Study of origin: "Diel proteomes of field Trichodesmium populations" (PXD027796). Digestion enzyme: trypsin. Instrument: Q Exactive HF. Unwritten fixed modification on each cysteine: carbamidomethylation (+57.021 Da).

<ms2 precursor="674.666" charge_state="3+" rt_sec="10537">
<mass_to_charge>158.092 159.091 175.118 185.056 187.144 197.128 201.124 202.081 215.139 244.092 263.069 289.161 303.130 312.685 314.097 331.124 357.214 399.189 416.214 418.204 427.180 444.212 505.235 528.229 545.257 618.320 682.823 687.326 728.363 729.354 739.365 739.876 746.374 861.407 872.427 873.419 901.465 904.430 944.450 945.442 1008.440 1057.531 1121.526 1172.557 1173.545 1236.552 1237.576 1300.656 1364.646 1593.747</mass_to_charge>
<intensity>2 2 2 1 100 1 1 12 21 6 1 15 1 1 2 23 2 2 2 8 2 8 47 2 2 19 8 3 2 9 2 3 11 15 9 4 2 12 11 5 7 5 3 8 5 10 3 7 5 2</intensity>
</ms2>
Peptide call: NLSTEIKDIM(+15.99)DQISEGGR, fairly confident
Elemental formula: C82H140N24O33S
Monoisotopic mass: 2020.9735 Da
Intensity explained: 51%
Backbone bonds with an ion: 13 of 17
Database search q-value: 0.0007
Peaks accounted for: 175.118 -> y1 +R; 289.161 -> y3 +GG; 418.204 -> y4 +E; 505.235 -> y5 +S; 618.320 -> y6 +I; 746.374 -> y7 +Q; 861.407 -> y8 +D; 1008.440 -> y9 +M(+15.99); 1121.526 -> y10 +I; 1236.552 -> y11 +D; 1364.646 -> y12 +K; 682.823 -> y12 2+; 739.365 -> y13 2+ +I; 416.214 -> b4; 545.257 -> b5 +E; 901.465 -> b8 +IKD; 158.092 -> y1-NH3; 728.363 -> y7-H2O; 729.354 -> y7-NH3; 1057.531 -> y10-CH4SO; 1172.557 -> y11-CH4SO; 1300.656 -> y12-CH4SO; 399.189 -> b4-NH3; 528.229 -> b5-NH3; 244.092 -> int EGG; 331.124 -> int SEGG; 357.214 -> int IKD